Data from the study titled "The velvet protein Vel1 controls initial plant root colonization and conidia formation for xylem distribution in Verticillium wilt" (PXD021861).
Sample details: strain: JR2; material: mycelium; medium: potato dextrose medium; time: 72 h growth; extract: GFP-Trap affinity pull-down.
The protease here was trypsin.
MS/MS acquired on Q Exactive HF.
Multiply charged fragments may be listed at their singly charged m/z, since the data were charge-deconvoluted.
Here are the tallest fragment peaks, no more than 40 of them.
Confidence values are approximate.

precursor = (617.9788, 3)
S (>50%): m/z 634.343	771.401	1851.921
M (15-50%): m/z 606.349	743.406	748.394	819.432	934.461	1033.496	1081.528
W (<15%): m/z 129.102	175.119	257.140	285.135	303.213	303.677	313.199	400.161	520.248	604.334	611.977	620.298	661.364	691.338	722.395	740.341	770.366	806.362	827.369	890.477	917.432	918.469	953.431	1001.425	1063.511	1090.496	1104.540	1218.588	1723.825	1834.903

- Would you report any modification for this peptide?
  No modifications to list.

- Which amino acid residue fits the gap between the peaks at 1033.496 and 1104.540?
  Taking the difference yields 71.044, in agreement with alanine (A), residue mass 71.037.

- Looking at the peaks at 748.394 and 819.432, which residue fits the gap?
  The residue mass of alanine (A) is 71.037, which matches the gap of 71.038.

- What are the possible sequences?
  GVRPSHHFDASGSVDRK
Confidence: 99%
Alternatives: none close

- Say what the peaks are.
  129.10 a2+ | 257.14 internal HF-CO | 285.14 internal HF | 303.21 y2+ | 313.20 b3+ | 400.16 internal HFD | 606.35 a6+ | 611.98 precursor-H2O+++ | 634.34 b6+ | 661.36 y6+ | 743.41 a7+ | 748.39 y7+ | 770.37 y14++ | 771.40 b7+ | 819.43 y8+ | 890.48 a8+ | 917.43 y9-NH3+ | 918.47 b8+ | 934.46 y9+ | 1033.50 b9+ | 1063.51 y10-H2O+ | 1081.53 y10+ | 1104.54 b10+ | 1218.59 y11+ | 1851.92 precursor+

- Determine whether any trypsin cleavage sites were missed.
  1 altogether: after R16.

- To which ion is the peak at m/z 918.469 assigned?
  Ion: b8+. m/z: 918.469. Corresponds to the first 8 residues (GVRPSHHF), charge 1+.

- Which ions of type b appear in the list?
  b3, b6, b7, b8, b9 and b10.

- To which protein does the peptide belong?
  40S ribosomal protein S19 (BJF96_g7062, A0A2J8BY13), residues 87 to 103.